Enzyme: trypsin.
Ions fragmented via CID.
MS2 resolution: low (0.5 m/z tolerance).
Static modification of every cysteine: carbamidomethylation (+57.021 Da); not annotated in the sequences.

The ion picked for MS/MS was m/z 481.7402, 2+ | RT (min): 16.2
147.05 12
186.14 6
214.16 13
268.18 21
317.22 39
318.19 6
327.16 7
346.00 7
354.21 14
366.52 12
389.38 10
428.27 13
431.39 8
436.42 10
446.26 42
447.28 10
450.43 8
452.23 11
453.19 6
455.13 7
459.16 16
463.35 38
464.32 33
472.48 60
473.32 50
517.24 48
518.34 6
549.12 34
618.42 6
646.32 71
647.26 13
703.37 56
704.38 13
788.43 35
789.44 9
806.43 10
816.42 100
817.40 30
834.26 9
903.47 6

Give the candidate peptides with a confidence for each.
RCAEEGIK 99%

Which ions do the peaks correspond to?
147.05 (y1) | 317.22 (y3 or b2) | 428.27 (y4-H2O) | 446.26 (y4) | 447.28 (y4 iso1) | 472.48 (precursor-H2O++) | 517.24 (b4) | 518.34 (b4 iso1) | 618.42 (a5) | 646.32 (y6 or b5) | 703.37 (b6) | 704.38 (b6 iso1) | 806.43 (y7) | 816.42 (b7) | 817.40 (b7 iso1)

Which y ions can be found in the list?
y1, y4 and y7.